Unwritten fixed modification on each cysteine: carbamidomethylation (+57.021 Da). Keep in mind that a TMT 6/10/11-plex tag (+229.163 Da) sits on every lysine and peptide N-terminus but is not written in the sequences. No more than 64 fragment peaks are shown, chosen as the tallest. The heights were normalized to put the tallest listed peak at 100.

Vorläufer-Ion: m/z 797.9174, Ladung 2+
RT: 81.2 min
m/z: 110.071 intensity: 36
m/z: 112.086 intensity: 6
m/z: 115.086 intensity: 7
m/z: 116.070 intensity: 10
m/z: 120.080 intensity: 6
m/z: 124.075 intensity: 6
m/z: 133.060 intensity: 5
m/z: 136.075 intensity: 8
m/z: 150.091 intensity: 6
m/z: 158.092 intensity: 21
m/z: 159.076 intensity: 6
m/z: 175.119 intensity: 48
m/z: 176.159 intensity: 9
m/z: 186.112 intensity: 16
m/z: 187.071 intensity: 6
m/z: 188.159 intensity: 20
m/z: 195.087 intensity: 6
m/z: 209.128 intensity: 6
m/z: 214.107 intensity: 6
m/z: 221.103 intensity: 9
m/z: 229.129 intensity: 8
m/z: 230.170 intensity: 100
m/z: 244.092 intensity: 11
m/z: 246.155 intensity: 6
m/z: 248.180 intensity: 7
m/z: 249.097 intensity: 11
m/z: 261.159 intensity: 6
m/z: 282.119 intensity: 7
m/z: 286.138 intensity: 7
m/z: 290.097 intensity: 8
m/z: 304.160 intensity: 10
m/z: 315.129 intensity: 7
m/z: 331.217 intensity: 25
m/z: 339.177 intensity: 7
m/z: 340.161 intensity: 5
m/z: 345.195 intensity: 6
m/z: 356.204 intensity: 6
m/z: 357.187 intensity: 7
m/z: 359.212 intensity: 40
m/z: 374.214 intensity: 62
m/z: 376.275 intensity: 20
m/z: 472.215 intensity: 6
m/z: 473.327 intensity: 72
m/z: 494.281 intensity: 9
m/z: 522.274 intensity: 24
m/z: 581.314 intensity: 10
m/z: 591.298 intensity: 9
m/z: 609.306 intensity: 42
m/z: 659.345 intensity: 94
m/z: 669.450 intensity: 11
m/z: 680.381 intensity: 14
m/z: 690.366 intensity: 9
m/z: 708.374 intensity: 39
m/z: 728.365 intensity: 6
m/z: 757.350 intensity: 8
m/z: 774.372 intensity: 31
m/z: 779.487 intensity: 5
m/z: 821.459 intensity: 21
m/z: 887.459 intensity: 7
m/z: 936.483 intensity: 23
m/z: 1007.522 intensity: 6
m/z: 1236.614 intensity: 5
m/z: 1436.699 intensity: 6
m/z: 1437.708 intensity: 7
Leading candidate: EYSVLN(deam)AVDQAR
Confidence: 99%
Error: +0.1 ppm; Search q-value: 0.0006; Protein match: Utrophin (UTRN, P46939); Residues: 2613-2624
Identified fragments: 112.09 [immonium R-NH3], 136.08 [immonium Y], 158.09 [y1-NH3], 159.08 [N(deam)A-CO internal], 175.12 [y1], 187.07 [N(deam)A internal], 229.13 [y2-NH3], 230.17 [whole tag], 244.09 [DQ internal], 246.16 [y2], 286.14 [N(deam)AV internal], 315.13 [DQA internal], 331.22 [a1], 356.20 [y3-H2O], 357.19 [y3-NH3], 359.21 [b1], 374.21 [y3], 472.22 [y4-NH3], 494.28 [a2], 522.27 [b2], 581.31 [a3], 591.30 [b3-H2O], 609.31 [b3], 659.35 [y6], 680.38 [a4], 690.37 [b4-H2O], 708.37 [b4], 757.35 [y7-NH3], 774.37 [y7], 821.46 [b5], 887.46 [y8], 936.48 [b6], 1007.52 [b7], 1236.61 [y11]

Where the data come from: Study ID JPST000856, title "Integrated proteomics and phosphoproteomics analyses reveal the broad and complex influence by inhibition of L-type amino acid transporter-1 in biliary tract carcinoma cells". The specimen is from Homo sapiens. Experimental condition: strain: KKU-100; material: biliary tract cancer cells; extract: whole proteome. The digestion used trypsin. Spectrometer: Q Exactive.